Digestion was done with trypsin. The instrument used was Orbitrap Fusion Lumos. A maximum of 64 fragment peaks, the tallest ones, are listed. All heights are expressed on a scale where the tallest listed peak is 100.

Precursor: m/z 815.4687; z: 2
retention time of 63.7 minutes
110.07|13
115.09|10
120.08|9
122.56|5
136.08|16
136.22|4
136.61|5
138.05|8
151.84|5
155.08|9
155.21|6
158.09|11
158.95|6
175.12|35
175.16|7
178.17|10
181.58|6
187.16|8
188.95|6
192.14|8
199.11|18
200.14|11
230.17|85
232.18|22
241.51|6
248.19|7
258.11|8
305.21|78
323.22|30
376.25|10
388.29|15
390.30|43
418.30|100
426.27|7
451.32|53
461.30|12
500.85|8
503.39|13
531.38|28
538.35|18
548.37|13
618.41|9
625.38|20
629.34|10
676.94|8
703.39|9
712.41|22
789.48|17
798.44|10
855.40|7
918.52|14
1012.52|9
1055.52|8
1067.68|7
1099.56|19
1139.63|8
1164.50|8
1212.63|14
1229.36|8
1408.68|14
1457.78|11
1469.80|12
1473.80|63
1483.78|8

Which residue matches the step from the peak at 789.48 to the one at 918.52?
Gap: 129.04 | Match: glutamate (E) | Residue mass: 129.04

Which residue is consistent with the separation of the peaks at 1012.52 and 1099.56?
gap=87.04; residue=serine (S); residue mass=87.03

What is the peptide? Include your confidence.
[+304.2071]-LLSGNESSSK[+304.2071]
Estimated confidence: very high, 99%

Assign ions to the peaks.
305.21 (tag ion), 390.30 (a1), 418.30 (b1), 451.32 (y1), 503.39 (a2), 531.38 (b2), 538.35 (y2), 618.41 (b3), 625.38 (y3), 712.41 (y4), 789.48 (b5), 918.52 (b6), 1012.52 (y7), 1099.56 (y8), 1212.63 (y9)